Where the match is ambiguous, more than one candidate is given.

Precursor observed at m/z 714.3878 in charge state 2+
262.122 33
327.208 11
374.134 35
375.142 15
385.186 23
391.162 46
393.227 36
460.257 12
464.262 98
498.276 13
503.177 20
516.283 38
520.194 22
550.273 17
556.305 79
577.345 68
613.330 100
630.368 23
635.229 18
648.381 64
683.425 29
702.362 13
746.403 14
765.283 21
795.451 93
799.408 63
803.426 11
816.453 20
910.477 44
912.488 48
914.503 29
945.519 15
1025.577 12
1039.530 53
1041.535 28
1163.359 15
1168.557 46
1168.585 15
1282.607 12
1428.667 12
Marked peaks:
* 385.186 = b4-H2O
* 498.276 = b5-H2O
* 516.283 = b5
* 556.305 = y6
* 613.330 = y7
* 799.408 = y8
* 912.488 = y9
* 1025.577 = y10
Assignment: LASMILWGPPGTGK, very likely
Elemental formula: C66H106N16O17S; Theoretical neutral mass: 1426.7643 Da; Error: -2.2 ppm; Explained intensity: 27%; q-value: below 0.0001; Protein match: Replication-associated recombination protein A (CCNA_01342, A0A0H3C719); Residues: 52-65; Taxon: Caulobacter vibrioides; Measured neutral mass: 1426.761 Da
Apparently also in the isolation window: FNEEDFAIAFAR (2+), giving b3 391.162, y4 464.262, y5 577.345, b5 635.229, y6 648.381, y7 795.451, y8 910.477, y10 1168.557, y11 1282.607

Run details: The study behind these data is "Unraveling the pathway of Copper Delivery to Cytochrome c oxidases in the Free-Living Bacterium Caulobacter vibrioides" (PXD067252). Source species: Caulobacter vibrioides NA1000. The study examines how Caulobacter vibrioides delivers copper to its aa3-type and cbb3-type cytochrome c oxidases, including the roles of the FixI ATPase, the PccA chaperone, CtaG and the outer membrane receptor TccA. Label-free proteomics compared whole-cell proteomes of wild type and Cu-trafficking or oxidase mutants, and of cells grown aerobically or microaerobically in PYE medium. Experimental condition: strain: NA1000; material: whole cells. Proteolysis was carried out with trypsin. MS instrument: timsTOF Pro.